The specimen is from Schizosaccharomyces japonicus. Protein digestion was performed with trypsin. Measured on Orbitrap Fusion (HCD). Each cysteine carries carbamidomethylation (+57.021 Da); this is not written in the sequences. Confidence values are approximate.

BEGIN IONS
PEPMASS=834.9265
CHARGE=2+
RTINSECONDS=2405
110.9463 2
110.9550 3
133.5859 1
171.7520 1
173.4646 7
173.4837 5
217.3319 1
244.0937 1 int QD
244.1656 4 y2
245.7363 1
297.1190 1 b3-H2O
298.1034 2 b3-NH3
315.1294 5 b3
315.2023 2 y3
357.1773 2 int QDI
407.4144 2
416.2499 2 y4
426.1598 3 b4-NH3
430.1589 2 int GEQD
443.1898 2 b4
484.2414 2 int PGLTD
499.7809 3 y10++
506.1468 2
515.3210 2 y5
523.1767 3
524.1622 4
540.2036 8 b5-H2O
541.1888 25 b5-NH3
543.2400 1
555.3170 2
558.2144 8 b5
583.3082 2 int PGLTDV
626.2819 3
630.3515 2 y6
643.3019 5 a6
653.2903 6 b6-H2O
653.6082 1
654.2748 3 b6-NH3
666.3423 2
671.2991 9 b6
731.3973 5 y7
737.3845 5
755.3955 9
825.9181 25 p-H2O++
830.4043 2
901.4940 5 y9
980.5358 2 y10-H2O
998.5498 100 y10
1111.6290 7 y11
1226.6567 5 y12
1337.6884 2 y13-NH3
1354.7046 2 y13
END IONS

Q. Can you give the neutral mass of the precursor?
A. By the relation M = (m/z − 1.00728) × 2, M is 1667.838 Da.

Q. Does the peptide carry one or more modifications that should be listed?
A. Modifications to report: none.

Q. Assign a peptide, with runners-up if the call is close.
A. QGEQDIPGLTDVTAPK
Confidence: very strong